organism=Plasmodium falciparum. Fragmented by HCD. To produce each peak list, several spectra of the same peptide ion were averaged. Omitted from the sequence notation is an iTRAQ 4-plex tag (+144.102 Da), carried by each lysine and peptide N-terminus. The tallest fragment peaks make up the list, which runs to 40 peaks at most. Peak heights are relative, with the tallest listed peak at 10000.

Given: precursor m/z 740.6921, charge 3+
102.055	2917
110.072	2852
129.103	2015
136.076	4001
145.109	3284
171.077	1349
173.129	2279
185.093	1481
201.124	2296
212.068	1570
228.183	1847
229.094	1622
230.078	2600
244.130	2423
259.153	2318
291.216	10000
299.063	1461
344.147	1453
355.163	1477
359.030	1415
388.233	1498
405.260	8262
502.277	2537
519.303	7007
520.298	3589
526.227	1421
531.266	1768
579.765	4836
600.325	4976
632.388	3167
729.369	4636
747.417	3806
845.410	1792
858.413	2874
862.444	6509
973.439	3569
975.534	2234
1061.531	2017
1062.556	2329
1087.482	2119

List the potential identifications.
- NLNNEEDNASLDDINNK, 99%

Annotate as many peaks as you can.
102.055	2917 [imm E]
110.072	2852 [none]
129.103	2015 [none]
136.076	4001 [none]
145.109	3284 [intact tag]
171.077	1349 [none]
173.129	2279 [int(SL-CO)]
185.093	1481 [none]
201.124	2296 [int(SL)]
212.068	1570 [none]
228.183	1847 [none]
229.094	1622 [int(NN)]
230.078	2600 [int(DN)]
244.130	2423 [none]
259.153	2318 [b1]
291.216	10000 [y1]
299.063	1461 [none]
344.147	1453 [int(LDD)]
355.163	1477 [none]
359.030	1415 [none]
388.233	1498 [y2-NH3]
405.260	8262 [y2]
502.277	2537 [y3-NH3]
519.303	7007 [y3]
520.298	3589 [y3 isotope]
526.227	1421 [none]
531.266	1768 [none]
579.765	4836 [none]
600.325	4976 [b4]
632.388	3167 [y4]
729.369	4636 [b5]
747.417	3806 [y5]
845.410	1792 [y6-NH3]
858.413	2874 [b6]
862.444	6509 [y6]
973.439	3569 [b7]
975.534	2234 [y7]
1061.531	2017 [none]
1062.556	2329 [y8]
1087.482	2119 [b8]

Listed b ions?
b1, b4, b5, b6, b7 and b8.

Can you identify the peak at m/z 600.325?
It is b4 at m/z 600.325: the first 4 residues (NLNN), charge 1+.

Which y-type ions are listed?
y1, y2, y3, y4, y5, y6, y7 and y8.